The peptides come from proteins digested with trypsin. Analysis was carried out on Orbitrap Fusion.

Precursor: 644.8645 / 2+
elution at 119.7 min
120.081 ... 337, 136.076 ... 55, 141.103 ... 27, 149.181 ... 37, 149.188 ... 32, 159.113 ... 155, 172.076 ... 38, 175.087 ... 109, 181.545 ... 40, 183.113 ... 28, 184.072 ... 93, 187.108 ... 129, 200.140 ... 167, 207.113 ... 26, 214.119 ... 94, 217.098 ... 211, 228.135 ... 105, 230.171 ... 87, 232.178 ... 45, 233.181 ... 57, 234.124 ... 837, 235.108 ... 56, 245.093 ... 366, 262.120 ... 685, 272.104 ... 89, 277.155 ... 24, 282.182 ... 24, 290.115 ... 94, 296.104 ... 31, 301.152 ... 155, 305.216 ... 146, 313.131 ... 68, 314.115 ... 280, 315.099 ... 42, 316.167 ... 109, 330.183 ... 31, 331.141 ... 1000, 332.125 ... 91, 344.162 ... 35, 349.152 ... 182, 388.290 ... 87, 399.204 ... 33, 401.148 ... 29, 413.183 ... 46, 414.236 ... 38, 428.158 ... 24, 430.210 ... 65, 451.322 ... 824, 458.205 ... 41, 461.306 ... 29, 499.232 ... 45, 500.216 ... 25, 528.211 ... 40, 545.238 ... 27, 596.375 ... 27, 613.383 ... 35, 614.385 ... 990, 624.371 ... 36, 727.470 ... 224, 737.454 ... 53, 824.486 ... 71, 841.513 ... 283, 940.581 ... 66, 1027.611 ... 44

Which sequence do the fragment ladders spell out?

Precursor m/z 644.8645, charge 2+, neutral mass 1287.714 Da.

y ladder, read from the C-terminal end, beginning with water plus a proton (19.018):
y1 451.322: +432.304 = K(+304.21)
y2 614.385: +163.063 = Y
y3 727.470: +113.085 = L/I
y4 841.513: +114.043 = N
y5 940.581: +99.068 = V
y6 1027.611: +87.030 = S
Final y -> MH+: 261.11 = perhaps F + N (order unknown)

Here is the b series, read from the N-terminus and starting from a proton (1.007):
b2 262.120: +261.113 = perhaps F + N (order unknown)
b3 349.152: +87.032 = S

These steps get as far as [261.113 Da]SVNLYK(+304.21), leaving the gaps open. Any L could be I.

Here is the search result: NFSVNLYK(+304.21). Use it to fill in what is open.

The gap of 261.113 is NF, calculated 261.111.
Total: 1287.715 Da calculated, 1287.714 Da from the precursor.

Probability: 0.99
Annotation:
120.08: immonium F
136.08: immonium Y
159.11: int SV-CO
187.11: int SV
200.14: int NL-CO
207.11: int FS-CO
214.12: int VN
217.10: int FS-H2O
228.14: int NL
234.12: a2
235.11: int FS
245.09: b2-NH3
262.12: b2
277.16: int LY
301.15: int SVN
305.22: whole tag
331.14: b3-H2O
332.13: b3-NH3
349.15: b3
414.24: int SVNL
430.21: b4-H2O
451.32: y1
545.24: b5-NH3
596.38: y2-H2O
614.39: y2
727.47: y3
824.49: y4-NH3
841.51: y4
940.58: y5
1027.61: y6